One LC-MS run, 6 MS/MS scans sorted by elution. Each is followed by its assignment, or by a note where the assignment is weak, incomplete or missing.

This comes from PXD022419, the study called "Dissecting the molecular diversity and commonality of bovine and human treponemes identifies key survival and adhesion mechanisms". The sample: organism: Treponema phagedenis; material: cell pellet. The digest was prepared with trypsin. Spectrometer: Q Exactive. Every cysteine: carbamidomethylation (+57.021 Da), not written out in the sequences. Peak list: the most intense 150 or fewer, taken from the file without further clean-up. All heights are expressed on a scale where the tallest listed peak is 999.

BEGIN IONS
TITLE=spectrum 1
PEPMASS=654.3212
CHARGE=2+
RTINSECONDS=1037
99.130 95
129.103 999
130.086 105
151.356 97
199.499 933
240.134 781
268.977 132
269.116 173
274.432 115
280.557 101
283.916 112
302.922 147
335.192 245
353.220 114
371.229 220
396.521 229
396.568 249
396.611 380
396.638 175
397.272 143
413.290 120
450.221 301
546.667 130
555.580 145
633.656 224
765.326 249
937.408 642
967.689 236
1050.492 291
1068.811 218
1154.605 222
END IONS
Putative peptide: EKITADEAN[Deamidated]STK
Match confidence: 90%
Other contenders: none close
Mass error: +2.0 ppm | Protein match: 3-hydroxybutyryl-CoA dehydrogenase (hbd, A0A0B7GU11) | Measured neutral mass: 1306.628 Da
Marked peaks:
129.103 → y1-H2O
130.086 → y1-NH3
240.134 → b2-H2O
335.192 → y3
353.220 → b3-H2O
371.229 → b3
450.221 → y4
765.326 → y7
937.408 → y9
1050.492 → y10

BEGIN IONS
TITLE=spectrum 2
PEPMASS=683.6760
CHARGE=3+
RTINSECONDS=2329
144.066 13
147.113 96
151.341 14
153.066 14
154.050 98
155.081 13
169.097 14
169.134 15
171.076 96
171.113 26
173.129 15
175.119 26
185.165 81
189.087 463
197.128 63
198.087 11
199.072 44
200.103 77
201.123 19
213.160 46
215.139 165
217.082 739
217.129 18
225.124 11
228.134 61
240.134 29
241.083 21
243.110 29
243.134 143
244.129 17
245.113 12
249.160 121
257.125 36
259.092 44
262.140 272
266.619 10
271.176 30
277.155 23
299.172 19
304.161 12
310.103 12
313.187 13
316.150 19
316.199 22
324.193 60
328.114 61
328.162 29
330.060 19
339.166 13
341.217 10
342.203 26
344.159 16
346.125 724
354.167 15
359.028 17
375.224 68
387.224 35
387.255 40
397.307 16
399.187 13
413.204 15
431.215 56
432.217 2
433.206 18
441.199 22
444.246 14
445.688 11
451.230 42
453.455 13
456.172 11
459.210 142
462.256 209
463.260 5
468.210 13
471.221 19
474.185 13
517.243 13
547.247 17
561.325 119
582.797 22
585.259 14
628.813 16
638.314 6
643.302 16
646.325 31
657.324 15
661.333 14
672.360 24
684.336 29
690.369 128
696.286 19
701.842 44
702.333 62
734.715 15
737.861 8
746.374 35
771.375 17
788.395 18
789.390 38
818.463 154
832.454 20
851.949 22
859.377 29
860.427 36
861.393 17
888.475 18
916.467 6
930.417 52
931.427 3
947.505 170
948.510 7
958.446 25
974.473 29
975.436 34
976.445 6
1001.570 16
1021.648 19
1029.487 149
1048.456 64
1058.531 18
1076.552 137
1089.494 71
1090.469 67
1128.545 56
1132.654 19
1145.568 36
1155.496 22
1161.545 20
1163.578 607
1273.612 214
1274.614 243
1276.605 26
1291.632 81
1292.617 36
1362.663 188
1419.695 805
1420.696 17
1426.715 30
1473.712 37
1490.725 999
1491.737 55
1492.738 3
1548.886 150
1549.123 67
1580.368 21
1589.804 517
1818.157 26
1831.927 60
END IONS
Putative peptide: SEEIVAGAQSEEKEVSIDK as its M+1 isotope
Match confidence: 99%
Other contenders: none close
Measured neutral mass: 2048.006 Da (M+1 peak)
Marked peaks:
147.113 → y1
171.113 → internal VA
173.129 → internal SI-CO
185.165 → internal IV-CO
189.087 → a2
199.072 → b2-H2O
200.103 → internal AQ
201.123 → internal SI
213.160 → internal IV
215.139 → internal EI-CO
217.082 → b2
225.124 → internal EI-H2O
228.134 → internal VAG
241.083 → internal EE-H2O
243.134 → internal EI
244.129 → y2-H2O
245.113 → y2-NH3
257.125 → internal GAQ
259.092 → internal EE
262.140 → y2
299.172 → internal VAGA
316.150 → internal EVS
324.193 → internal EIV-H2O
328.114 → b3-H2O
328.162 → internal AGAQ
341.217 → internal IVAG
342.203 → internal EIV
344.159 → internal GAQS
346.125 → b3
375.224 → y3
431.215 → a4
432.217 → a4 M+1
441.199 → b4-H2O
444.246 → y4-H2O
459.210 → b4
462.256 → y4
463.260 → y4 M+1
474.185 → internal QSEE
561.325 → y5
646.325 → y11^2+
672.360 → y6-H2O
690.369 → y6
701.842 → y13-NH3^2+
818.463 → y7
851.949 → y16^2+
916.467 → y17^2+
947.505 → y8
948.510 → y8 M+1
1058.531 → y9-H2O
1076.552 → y9
1145.568 → y10-H2O
1163.578 → y10
1274.614 → y11-NH3
1291.632 → y11
1419.695 → y13
1420.696 → y13 M+1
1473.712 → y14-NH3
1490.725 → y14
1491.737 → y14 M+1
1492.738 → y14 M+2
1589.804 → y15
1831.927 → y17

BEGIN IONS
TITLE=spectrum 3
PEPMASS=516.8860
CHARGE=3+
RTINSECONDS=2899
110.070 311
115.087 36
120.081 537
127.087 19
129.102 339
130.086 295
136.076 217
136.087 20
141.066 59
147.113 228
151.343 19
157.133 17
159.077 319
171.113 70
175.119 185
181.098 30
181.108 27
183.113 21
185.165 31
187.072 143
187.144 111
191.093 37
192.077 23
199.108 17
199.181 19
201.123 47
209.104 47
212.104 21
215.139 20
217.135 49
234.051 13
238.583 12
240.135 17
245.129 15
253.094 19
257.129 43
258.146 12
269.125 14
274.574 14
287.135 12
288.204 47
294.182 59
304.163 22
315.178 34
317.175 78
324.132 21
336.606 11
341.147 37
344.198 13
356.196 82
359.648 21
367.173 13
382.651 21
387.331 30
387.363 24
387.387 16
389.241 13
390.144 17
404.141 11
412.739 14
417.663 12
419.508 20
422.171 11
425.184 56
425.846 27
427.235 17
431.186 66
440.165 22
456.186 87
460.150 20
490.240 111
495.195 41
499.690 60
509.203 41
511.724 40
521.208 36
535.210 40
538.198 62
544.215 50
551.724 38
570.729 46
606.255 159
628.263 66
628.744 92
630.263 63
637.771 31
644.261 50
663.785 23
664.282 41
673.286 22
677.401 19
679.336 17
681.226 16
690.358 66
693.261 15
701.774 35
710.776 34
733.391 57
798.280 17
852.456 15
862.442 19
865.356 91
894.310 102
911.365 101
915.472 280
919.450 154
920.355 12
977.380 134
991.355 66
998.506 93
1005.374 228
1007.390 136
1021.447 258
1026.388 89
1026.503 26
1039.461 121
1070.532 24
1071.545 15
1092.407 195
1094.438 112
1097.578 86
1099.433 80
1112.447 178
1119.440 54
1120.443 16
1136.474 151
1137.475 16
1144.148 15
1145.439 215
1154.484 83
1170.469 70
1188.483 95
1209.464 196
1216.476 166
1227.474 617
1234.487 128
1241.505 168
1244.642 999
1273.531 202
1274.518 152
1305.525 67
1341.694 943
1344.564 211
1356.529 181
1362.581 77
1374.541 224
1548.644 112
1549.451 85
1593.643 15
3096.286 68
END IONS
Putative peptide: DAAHDGGPYIGYFK, carrying a calcium ion in place of two protons (+37.947 Da) at an undetermined site
Match confidence: 40%
Other contenders: none close
Measured neutral mass: 1547.636 Da
Marked peaks:
110.070 → H immonium
120.081 → F immonium
129.102 → y1-H2O
130.086 → y1-NH3
136.076 → Y immonium
147.113 → y1
159.077 → a2
187.072 → b2
212.104 → internal GGP
274.574 → b5^2+
294.182 → y2
431.186 → y11^3+
673.286 → y12-NH3^2+
701.774 → b13^2+
1092.407 → b11
1136.474 → y10-H2O
1137.475 → y10-H2O M+1
1154.484 → y10
1273.531 → y11-H2O
1274.518 → y11-NH3
1344.564 → y12-H2O
1362.581 → y12
1548.644 → parent

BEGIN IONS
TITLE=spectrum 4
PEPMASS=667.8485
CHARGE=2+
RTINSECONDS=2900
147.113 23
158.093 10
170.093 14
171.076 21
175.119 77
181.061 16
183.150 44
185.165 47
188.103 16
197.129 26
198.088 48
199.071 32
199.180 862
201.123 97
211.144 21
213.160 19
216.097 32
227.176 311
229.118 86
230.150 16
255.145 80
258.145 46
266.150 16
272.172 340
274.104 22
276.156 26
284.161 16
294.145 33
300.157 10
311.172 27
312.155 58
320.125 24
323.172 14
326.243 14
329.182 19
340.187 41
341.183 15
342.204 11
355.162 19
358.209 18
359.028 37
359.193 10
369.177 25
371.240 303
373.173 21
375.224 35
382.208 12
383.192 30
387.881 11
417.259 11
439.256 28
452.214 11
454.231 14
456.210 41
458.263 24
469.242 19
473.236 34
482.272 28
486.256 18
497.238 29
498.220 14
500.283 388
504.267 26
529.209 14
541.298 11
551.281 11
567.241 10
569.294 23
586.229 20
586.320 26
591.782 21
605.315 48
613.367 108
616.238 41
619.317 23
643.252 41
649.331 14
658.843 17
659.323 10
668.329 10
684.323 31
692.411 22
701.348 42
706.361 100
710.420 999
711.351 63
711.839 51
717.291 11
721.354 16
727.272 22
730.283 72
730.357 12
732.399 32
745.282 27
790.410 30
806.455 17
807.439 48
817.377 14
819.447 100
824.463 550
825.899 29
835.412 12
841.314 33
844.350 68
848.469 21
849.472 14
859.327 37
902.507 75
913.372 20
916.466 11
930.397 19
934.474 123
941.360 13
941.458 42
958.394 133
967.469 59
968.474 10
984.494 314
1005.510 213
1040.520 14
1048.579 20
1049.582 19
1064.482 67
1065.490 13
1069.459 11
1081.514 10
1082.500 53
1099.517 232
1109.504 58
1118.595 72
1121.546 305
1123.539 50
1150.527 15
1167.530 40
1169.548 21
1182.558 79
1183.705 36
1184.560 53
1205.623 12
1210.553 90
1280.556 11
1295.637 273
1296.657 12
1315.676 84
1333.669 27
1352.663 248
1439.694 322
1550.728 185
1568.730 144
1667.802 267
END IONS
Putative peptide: QSIADLTTEVEK as its M+1 isotope
Match confidence: 90%
Other contenders: none close
Protein match: HAMP domain protein (FUT82_15915, A0A0B7H273) | Measured neutral mass: 1333.682 Da (M+1 peak)
Marked peaks:
147.113 → y1
188.103 → a2
198.088 → b2-H2O
199.071 → b2-NH3
216.097 → b2
258.145 → y2-H2O
276.156 → y2
311.172 → b3-H2O
312.155 → b3-NH3
329.182 → b3
375.224 → y3
382.208 → b4-H2O
383.192 → b4-NH3
486.256 → y4-H2O
497.238 → b5-H2O
498.220 → b5-NH3
504.267 → y4
605.315 → y5
706.361 → y6
819.447 → y7
916.466 → y8-H2O
934.474 → y8
941.458 → b9-H2O
1005.510 → y9
1040.520 → b10-H2O
1118.595 → y10
1205.623 → y11

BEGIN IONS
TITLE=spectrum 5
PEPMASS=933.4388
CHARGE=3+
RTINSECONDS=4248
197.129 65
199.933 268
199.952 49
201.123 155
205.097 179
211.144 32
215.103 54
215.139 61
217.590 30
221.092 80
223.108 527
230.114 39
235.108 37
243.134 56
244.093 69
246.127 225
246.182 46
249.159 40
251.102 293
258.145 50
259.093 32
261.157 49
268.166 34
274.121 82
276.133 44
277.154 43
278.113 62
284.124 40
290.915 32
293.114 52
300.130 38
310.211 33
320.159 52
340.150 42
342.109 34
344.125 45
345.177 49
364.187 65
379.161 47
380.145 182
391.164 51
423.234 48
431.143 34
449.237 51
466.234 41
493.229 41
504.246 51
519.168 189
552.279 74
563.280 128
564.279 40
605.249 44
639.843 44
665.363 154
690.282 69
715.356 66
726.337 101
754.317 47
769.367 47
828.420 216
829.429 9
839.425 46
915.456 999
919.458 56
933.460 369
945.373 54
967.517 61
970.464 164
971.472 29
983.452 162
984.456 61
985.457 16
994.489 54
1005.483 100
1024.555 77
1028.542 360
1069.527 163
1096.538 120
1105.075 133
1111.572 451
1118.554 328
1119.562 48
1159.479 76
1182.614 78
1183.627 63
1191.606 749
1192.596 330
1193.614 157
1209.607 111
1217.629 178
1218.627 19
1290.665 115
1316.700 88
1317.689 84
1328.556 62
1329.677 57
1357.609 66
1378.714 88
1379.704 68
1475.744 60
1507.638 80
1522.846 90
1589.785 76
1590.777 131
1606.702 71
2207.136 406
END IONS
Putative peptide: SYELDSYNHVNNAVYLSYLEFTR as its M+1 isotope
Match confidence: 95%
Other contenders: none close
Protein match: Acyl-CoA thioester hydrolase, YbgC/YbaW family (FUT82_00995, A0A0B7H1H2) | Measured neutral mass: 2797.295 Da (M+1 peak)
Marked peaks:
223.108 → a2
251.102 → b2
300.130 → internal NNA
364.187 → internal YLS
380.145 → b3
423.234 → y3
493.229 → b4
552.279 → y4
665.363 → y5
754.317 → b13^2+
828.420 → y6
829.429 → y6 M+1
915.456 → y7
1028.542 → y8
1191.606 → y9
1209.607 → y20^2+
1290.665 → y10
1475.744 → y12
1507.638 → b13
1589.785 → y13
1590.777 → y13 M+1
1606.702 → b14

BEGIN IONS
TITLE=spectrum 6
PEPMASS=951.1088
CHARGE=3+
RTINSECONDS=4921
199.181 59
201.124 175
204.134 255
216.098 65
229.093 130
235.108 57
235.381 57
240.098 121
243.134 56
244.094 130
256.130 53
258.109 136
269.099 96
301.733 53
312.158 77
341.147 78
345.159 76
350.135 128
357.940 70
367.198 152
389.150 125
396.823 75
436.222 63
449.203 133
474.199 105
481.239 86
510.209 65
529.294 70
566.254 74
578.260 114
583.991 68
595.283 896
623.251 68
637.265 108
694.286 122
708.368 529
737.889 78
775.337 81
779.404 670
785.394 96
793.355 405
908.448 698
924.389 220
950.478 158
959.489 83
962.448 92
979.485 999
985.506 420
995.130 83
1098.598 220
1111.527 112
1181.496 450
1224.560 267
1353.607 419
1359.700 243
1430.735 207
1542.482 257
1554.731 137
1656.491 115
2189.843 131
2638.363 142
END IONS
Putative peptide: VAYDMGGVM[Oxidation]EQVSLENMAEAINNYGK as its M+2 isotope
Match confidence: 70%
Other contenders: VAYDMGGVMEQVSLENM[Oxidation]AEAINNYGK as its M+2 isotope 15%
Positional isomers that this scan does not fully resolve.
Protein match: Protein-glutamate methylesterase/protein-glutamine glutaminase (cheB, A0A0B7GRT4) | Measured neutral mass: 2850.305 Da (M+2 peak)
Marked peaks, assuming the first:
201.124 → internal SL
204.134 → y2
216.098 → internal EN-CO
229.093 → internal NN
235.108 → internal AY
240.098 → internal EQ-H2O
243.134 → internal LE
244.094 → internal EN
258.109 → internal EQ
345.159 → internal MGGV
350.135 → internal AYD
367.198 → y3
449.203 → b4
481.239 → y4
578.260 → y5-NH3
595.283 → y5
637.265 → b6
694.286 → b7
708.368 → y6
775.337 → b8-H2O
779.404 → y7
793.355 → b8
908.448 → y8
979.485 → y9
1224.560 → y11
1353.607 → y12